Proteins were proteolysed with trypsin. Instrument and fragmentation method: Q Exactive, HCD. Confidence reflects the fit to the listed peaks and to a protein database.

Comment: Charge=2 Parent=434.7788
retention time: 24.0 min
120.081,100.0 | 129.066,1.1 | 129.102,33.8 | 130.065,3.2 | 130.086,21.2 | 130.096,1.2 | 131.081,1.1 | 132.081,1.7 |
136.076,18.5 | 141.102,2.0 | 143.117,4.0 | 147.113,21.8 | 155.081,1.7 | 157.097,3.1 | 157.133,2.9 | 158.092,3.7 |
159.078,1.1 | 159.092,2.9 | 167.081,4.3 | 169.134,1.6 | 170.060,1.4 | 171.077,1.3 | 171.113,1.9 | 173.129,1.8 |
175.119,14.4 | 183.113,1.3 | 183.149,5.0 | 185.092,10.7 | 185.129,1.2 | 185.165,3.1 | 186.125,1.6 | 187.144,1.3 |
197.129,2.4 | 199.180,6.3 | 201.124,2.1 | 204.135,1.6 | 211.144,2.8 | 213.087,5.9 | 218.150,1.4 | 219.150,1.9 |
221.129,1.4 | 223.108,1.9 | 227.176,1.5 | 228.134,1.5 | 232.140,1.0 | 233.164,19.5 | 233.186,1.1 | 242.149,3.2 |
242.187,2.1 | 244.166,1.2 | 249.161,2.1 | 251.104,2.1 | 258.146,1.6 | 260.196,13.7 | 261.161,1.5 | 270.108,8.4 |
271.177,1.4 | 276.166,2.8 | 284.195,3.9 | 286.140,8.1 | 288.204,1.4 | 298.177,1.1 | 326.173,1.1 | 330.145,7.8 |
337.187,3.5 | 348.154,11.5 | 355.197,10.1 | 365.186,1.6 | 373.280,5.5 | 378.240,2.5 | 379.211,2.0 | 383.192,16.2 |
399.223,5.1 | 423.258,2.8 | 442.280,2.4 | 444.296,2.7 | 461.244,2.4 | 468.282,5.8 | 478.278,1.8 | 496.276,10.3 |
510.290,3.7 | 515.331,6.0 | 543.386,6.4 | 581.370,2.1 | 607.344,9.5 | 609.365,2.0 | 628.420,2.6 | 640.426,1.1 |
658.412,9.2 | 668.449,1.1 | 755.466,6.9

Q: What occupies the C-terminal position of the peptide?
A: K, lysine.

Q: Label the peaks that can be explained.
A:
- 147.11: y1
- 260.20: y2
- 658.41: y6
- 755.47: y7
- 378.24: y7^2
- 211.14: b2
- 510.29: b5
- 609.37: b6
- 129.10: y1-18
- 130.09: y1-17
- 242.19: y2-18
- 183.15: a2

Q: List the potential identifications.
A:
1. LPGIEVLK 95%